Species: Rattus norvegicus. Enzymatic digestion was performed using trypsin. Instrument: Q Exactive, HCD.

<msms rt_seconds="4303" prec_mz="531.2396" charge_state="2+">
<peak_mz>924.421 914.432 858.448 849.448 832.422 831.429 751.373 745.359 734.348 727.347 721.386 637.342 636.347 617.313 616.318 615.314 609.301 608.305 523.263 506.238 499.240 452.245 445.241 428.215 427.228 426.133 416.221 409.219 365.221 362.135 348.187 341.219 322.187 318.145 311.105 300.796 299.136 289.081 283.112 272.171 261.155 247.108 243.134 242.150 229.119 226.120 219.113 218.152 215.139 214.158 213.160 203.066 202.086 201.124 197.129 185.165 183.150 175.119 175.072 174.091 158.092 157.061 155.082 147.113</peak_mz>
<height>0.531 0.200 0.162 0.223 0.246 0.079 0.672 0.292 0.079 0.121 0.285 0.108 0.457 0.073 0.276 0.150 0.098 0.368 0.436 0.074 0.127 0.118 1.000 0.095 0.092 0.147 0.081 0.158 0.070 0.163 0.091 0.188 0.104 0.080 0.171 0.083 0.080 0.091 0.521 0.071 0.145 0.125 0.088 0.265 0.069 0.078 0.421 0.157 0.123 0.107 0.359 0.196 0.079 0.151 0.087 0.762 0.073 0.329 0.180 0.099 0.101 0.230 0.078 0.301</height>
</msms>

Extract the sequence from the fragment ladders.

With m/z 531.2396 and charge 2+, the precursor has a neutral mass of 1060.465 Da.

y ions in order from the C-terminus, measured from water plus a proton (19.018):
y1 175.119: +156.101 = R
y2 322.187: +147.068 = F
y3 409.219: +87.032 = S
y4 523.263: +114.044 = N
y5 636.347: +113.084 = L/I
y6 751.373: +115.026 = D
y7 914.432: +163.059 = Y
Whole peptide (MH+) minus the last y ion: 147.04 = M(+15.99)

b series | from N-terminus | start H+ (1.007):
b2 311.105: +310.098 = maybe M(+15.99) + Y; order not shown
b3 426.133: +115.028 = D

The matched peptide reads M(ox)YDINSFR and has a calculated mass of 1060.465 Da. The steps do not tell L from I, so the letters chosen there are not shown by the ladders.

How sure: secure
Fragment assignments: y1 175.119; y2 322.187; y3 409.219; y4 523.263; y5 636.347; y6 751.373; y7 914.432; b2 311.105; b3 426.133; y1-17 158.092; y4-17 506.238; y6-17 734.348; b2-64 247.108; b3-64 362.135; a2 283.112; precursor-64(2+) 499.240